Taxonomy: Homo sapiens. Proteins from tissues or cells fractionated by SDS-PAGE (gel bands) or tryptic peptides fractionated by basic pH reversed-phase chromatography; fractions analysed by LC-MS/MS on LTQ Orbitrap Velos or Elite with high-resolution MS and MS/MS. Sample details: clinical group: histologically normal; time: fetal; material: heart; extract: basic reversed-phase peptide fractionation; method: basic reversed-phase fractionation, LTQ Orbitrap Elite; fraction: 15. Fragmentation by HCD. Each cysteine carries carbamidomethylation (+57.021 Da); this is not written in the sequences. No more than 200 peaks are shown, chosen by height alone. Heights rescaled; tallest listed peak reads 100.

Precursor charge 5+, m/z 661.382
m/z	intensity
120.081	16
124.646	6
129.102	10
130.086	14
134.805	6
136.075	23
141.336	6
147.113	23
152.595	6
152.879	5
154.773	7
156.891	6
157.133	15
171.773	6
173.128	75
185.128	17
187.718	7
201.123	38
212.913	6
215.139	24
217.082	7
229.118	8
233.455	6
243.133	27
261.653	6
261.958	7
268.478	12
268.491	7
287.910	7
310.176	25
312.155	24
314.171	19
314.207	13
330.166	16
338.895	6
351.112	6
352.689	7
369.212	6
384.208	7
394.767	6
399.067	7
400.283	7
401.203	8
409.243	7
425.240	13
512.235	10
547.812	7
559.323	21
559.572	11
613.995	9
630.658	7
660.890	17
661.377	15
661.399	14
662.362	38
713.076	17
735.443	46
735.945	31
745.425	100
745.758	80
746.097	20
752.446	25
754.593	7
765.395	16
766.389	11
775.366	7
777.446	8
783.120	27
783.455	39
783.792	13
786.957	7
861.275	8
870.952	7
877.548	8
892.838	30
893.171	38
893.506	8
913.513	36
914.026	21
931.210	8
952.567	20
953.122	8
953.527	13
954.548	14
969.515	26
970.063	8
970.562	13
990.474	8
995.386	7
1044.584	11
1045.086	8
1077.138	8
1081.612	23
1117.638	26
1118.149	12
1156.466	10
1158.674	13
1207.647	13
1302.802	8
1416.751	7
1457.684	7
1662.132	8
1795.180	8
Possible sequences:
1. SLLEALDTILPPTRPTDKPLRLPLQDVYK [90%]
Formula: C151H252N38O44
Matched intensity: 51%
Source protein: Elongation factor 1-alpha 2 (EEF1A2, Q05639)
Residues: 227-255
Taxon: Homo sapiens
Measured neutral mass: 3301.874 Da
Stretches of unproven order: S1-L2, E4-L6, D7-I9, P12-T13, R14-D17, K18-D26
Assignments: 129.102 -> y1-H2O+, 130.086 -> y1-NH3+, 136.075 -> imm. Y, 147.113 -> y1+, 173.128 -> a2+, 201.123 -> b2+, 310.176 -> y2+, 312.155 -> internal LDT-H2O, 314.171 -> internal LEA, 314.207 -> b3+, 330.166 -> internal LDT, 401.203 -> internal ALDT, 409.243 -> y3+, 425.240 -> b4-H2O+, 661.377 -> p^5, 713.076 -> y18+++, 735.443 -> y12++, 735.945 -> y12++ iso1, 745.425 -> y19+++, 745.758 -> y19+++ iso1, 746.097 -> y19+++ iso2, 783.120 -> y20+++, 783.455 -> y20+++ iso1, 783.792 -> y20+++ iso2, 892.838 -> y23+++, 893.171 -> y23+++ iso1, 893.506 -> y23+++ iso2, 970.063 -> y16++, 970.562 -> y16++ iso1, 1117.638 -> y19++, 1118.149 -> y19++ iso1